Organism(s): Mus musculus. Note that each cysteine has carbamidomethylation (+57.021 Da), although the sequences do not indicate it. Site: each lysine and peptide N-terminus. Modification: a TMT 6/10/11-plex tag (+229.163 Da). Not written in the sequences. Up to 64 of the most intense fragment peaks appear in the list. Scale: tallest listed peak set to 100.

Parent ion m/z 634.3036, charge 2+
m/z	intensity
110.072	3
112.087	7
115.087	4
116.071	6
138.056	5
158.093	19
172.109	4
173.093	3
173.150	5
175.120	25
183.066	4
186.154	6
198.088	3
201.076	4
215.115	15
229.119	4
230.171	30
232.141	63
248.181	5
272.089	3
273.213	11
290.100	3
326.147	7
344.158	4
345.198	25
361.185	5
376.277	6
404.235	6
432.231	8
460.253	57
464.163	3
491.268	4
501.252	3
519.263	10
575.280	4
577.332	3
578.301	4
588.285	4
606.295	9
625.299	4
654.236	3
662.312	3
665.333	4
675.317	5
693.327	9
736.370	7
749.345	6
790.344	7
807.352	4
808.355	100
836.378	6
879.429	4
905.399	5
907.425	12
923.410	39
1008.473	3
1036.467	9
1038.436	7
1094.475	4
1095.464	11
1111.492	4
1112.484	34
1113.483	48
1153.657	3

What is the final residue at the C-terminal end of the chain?
Arginine (R).

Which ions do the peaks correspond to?
immonium R-NH3	112.09
y1-NH3	158.09
y1	175.12
y2-NH3	215.12
internal VE	229.12
tag ion	230.17
y2	232.14
internal SSN(+0.98)-H2O	272.09
internal SSN(+0.98)	290.10
y3-NH3	344.16
b1	345.20
y3	361.19
a2	404.24
b2	432.23
y4	460.25
a3	491.27
b3-H2O	501.25
b3	519.26
y5	575.28
a4	578.30
b4-H2O	588.29
b4	606.30
prec-H2O²⁺	625.30
y6	662.31
a5	665.33
b5-H2O	675.32
b5	693.33
y7	749.35
b6-H2O	790.34
b6	808.36
y8	836.38
a7	879.43
y9-H2O	905.40
b7	907.43
y9	923.41
a8	1008.47
b8	1036.47

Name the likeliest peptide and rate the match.
1) N(+0.98)SSSSN(+0.98)VEGR	0.99

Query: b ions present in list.
b1, b2, b3, b4, b5, b6, b7 and b8.

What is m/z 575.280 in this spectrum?
Ion y5 is the peak at m/z 575.280: the last 5 residues (NVEGR), charge 1+.

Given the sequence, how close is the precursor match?
The theoretical value, m/z 634.3018, yields a relative error of +2.8 ppm.